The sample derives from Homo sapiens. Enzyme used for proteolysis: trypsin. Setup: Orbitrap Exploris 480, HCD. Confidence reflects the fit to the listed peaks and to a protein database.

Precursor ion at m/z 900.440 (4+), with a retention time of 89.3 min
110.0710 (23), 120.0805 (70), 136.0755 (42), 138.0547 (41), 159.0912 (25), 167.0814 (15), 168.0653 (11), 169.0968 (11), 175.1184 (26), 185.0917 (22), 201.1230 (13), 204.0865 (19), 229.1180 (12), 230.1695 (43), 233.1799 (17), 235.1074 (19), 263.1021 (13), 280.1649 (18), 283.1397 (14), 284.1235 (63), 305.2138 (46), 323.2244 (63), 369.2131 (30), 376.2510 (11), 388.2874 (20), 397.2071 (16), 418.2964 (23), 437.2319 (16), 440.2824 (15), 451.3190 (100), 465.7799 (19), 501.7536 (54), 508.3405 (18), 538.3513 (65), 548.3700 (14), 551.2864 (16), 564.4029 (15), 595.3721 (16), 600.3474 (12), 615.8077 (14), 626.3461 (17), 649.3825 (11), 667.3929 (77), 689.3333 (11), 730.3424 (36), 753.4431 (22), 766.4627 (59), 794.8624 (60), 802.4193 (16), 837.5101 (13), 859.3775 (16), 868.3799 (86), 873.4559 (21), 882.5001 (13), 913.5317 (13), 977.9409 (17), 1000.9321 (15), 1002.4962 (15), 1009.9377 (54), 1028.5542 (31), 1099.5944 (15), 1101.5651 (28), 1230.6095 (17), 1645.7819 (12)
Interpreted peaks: 451.3190 -> y1, 538.3513 -> y2, 667.3929 -> y3, 766.4627 -> y4, 913.5317 -> y5, 1028.5542 -> y6, 1099.5944 -> y7, 689.3333 -> b3, 802.4193 -> b4, 873.4559 -> b5, 437.2319 -> b5^2, 1002.4962 -> b6, 501.7536 -> b6^2, 1101.5651 -> b7, 551.2864 -> b7^2, 1230.6095 -> b8, 615.8077 -> b8^2, 730.3424 -> b10^2, 794.8624 -> b11^2, 868.3799 -> b12^2, 1009.9377 -> b15^2, 649.3825 -> y3-H2O, 859.3775 -> b12-H2O^2, 1000.9321 -> b15-H2O^2, 167.0814 -> internal-PS-H2O, 169.0968 -> internal-PA, 185.0917 -> internal-PS, 201.1230 -> internal-SL, 229.1180 -> internal-EV, 235.1074 -> internal-DF-CO, 263.1021 -> internal-DF, 284.1235 -> internal-PAD, 369.2131 -> internal-PSLA, 397.2071 -> internal-PADL, 110.0710 -> immonium H, 120.0805 -> immonium F, 305.2138 -> cleaved tag
Best match: [TMTpro]-SHC[Carbamidomethyl]IAEVENDEM[Oxidation]PADLPSLAADFVESK[TMTpro] (firm, 99%)
Mods: a TMTpro tag on the N-terminus, carbamidomethylation on C3, oxidation on M12 and a TMTpro tag on K27
Elemental formula: C142[13C]14H246N34[15N]4O54S2
Monoisotopic mass: 3597.7464 Da
Intensity explained: 67%
Protein: Albumin (ALB, P02768)
Order not fixed by the main ion series: S1-C3, N9-D10, P13-D15, L16-A20